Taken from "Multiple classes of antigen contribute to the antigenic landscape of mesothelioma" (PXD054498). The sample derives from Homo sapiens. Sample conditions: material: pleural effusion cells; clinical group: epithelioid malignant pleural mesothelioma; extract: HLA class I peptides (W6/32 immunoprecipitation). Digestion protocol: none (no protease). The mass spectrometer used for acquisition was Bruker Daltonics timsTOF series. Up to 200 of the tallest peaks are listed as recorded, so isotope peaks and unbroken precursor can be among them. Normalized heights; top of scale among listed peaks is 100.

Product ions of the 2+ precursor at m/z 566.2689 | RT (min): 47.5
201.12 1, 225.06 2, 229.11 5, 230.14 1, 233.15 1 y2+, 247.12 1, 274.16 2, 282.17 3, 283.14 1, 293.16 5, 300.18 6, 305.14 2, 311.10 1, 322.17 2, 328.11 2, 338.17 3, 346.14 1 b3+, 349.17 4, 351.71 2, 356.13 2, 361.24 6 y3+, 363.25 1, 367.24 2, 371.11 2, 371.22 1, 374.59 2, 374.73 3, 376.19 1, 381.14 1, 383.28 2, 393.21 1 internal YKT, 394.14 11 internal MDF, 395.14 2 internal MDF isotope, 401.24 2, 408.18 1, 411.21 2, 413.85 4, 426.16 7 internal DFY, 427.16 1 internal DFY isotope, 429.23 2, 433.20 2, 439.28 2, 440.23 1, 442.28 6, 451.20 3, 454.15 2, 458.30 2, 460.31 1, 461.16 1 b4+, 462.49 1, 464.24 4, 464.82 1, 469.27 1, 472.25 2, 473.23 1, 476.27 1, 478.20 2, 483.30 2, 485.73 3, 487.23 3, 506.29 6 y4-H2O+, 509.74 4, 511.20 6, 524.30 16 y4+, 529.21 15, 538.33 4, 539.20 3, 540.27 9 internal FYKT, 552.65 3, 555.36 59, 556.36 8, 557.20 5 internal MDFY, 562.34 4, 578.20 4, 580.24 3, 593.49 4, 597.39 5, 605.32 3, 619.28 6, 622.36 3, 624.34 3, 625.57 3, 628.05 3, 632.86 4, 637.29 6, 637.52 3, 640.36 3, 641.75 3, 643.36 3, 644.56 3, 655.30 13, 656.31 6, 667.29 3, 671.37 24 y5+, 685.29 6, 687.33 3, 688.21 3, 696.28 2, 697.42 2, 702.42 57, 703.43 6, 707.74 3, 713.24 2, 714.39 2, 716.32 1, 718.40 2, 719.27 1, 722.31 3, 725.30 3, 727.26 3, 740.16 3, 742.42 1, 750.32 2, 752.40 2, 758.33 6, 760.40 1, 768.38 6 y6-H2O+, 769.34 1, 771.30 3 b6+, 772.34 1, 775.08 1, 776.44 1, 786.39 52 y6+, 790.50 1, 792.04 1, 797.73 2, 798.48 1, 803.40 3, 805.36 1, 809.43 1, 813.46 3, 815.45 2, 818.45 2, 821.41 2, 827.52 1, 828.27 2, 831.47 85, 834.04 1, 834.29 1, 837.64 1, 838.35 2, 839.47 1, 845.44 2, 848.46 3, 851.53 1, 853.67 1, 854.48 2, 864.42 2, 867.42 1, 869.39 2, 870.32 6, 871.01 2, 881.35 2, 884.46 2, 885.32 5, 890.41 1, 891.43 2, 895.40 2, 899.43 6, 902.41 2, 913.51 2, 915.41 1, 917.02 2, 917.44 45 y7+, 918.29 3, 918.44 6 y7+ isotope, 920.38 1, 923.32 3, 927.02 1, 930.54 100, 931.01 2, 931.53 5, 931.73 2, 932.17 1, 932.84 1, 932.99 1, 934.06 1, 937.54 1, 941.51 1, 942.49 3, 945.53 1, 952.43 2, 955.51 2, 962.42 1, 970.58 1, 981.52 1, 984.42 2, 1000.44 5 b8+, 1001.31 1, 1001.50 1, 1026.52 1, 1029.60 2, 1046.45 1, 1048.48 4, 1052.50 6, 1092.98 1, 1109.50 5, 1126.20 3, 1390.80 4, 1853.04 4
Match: DVMDFYKTL - very strong
Mods: none; Elemental formula: C52H78N10O16S; Calculated mass: 1130.5318 Da; Error: -7.5 ppm; Explained intensity: 22%; Bond coverage: 7 of 8; Source protein: Glucocorticoid receptor (NR3C1, P04150); Protein's organism: Homo sapiens; Precursor neutral mass: 1130.523 Da